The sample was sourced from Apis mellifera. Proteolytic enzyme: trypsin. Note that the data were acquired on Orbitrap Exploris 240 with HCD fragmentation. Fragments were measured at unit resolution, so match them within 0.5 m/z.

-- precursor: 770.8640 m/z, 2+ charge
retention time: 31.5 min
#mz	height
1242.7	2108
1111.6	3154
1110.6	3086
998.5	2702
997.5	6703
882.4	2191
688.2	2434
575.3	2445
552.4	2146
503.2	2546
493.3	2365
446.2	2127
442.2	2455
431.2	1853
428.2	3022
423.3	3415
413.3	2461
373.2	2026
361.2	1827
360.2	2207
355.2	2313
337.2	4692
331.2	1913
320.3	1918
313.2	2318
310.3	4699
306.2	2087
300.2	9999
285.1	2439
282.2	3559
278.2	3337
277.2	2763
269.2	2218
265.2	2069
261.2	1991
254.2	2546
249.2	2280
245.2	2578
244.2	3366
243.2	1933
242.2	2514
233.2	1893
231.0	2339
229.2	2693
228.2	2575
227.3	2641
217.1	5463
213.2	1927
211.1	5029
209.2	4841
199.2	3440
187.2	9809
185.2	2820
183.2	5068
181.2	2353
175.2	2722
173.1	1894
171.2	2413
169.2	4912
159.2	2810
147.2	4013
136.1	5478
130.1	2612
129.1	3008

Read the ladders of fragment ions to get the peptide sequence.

Taking the precursor at m/z 770.8640 with its charge of 2+, we get a neutral mass of 1539.713 Da.

y ladder, read from the C-terminal end, beginning with water plus a proton (19.018):
y1 147.2: +128.2 = K/Q
y2 310.3: +163.1 = Y
y3 423.3: +113.0 = L/I
y4 552.4: +129.1 = E
y? 882.4: +330.0 = a gap that this step does not resolve
y? 997.5: +115.1 = D
y? 1110.6: +113.1 = L/I
From: last y ion; to: whole peptide (MH+); difference: 430.1 = a gap that this step does not resolve

b ladder from the N-terminus, baseline proton = 1.007:
b? 187.2: +186.2 = perhaps W, or A + D, or E + G, or S + V (order unknown)
b? 300.2: +113.0 = L/I
b? 431.2: +131.0 = M

Result: {186.2}LMLD{330.0}ELY(K/Q), incomplete where a mass is shown. I and L are not distinguished.

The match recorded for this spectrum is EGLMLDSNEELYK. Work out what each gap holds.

EG weighs 186.064, for the gap of 186.2.
SNE weighs 330.118, for the gap of 330.0.
Whole peptide: calculated 1539.713 Da, measured 1539.713.

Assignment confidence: very strong, 99%
Matched peaks:
147.2,y1
310.3,y2
423.3,y3
552.4,y4
882.4,y7
997.5,y8
1110.6,y9
187.2,b2
300.2,b3
431.2,b4
129.1,y1-H2O
169.2,b2-H2O
282.2,b3-H2O
413.3,b4-H2O
159.2,a2
136.1,Y immonium
998.5,y8 M+1